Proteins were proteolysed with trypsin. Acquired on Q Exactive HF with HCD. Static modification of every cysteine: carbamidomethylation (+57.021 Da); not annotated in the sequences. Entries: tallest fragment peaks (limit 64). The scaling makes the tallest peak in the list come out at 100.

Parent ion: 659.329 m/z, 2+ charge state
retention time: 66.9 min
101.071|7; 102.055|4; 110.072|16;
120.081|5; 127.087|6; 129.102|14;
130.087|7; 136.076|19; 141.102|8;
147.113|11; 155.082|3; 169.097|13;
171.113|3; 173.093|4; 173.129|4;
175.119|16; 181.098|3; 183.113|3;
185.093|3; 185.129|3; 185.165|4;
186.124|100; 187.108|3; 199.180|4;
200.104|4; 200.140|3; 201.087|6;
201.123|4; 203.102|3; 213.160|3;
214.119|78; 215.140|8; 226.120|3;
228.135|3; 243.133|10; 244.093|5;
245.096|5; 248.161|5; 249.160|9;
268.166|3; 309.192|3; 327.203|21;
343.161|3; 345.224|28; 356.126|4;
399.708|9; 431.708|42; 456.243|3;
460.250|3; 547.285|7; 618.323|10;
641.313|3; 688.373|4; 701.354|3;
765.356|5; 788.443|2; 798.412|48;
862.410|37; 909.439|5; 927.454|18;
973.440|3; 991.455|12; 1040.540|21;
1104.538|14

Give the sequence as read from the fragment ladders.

With m/z 659.329 and charge 2+, the precursor has a neutral mass of 1316.643 Da.

y series, read from the C-terminus, starting from water plus a proton (19.018):
y1 175.119: +156.101 = R
y3 345.224: +170.105 = perhaps A + V, or G + L/I (order unknown)
y4 460.250: +115.026 = D
y5 547.285: +87.035 = S
y6 618.323: +71.038 = A
y7 765.356: +147.033 = M(+15.99)
y8 862.410: +97.054 = P
y9 991.455: +129.045 = E
y10 1104.538: +113.083 = L/I
Delta mass, final y ion to intact peptide (MH+): 213.11 = perhaps G + R, or N + V (order unknown)

b series from the N-terminal end, starting value H+ (1.007):
b2 214.119: +213.112 = perhaps G + R, or N + V (order unknown)
b3 327.203: +113.084 = L/I
b4 456.243: +129.040 = E

That gives [213.112]LEPM[Oxidation]ASD[170.105]R; these steps do not settle the rest. I and L are not distinguished.

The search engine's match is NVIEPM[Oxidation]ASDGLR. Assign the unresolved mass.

NV weighs 213.111, for the gap of 213.112.
GL weighs 170.106, for the gap of 170.105.
The peptide's calculated mass is 1316.639 Da.

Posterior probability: 0.99
Ion assignments: [(175.119, "y1"), (345.224, "y3"), (460.250, "y4"), (547.285, "y5"), (618.323, "y6"), (765.356, "y7"), (862.410, "y8"), (431.708, "y8++"), (991.455, "y9"), (1104.538, "y10"), (214.119, "b2"), (327.203, "b3"), (456.243, "b4"), (701.354, "y7-CH4SO"), (798.412, "y8-CH4SO"), (399.708, "y8-CH4SO++"), (927.454, "y9-CH4SO"), (1040.540, "y10-CH4SO"), (309.192, "b3-H2O"), (186.124, "a2"), (171.113, "GL internal"), (185.165, "VI-CO internal"), (213.160, "VI internal"), (215.140, "IE-CO internal"), (243.133, "IE internal"), (245.096, "PM[Oxidation] internal"), (102.055, "imm. E")]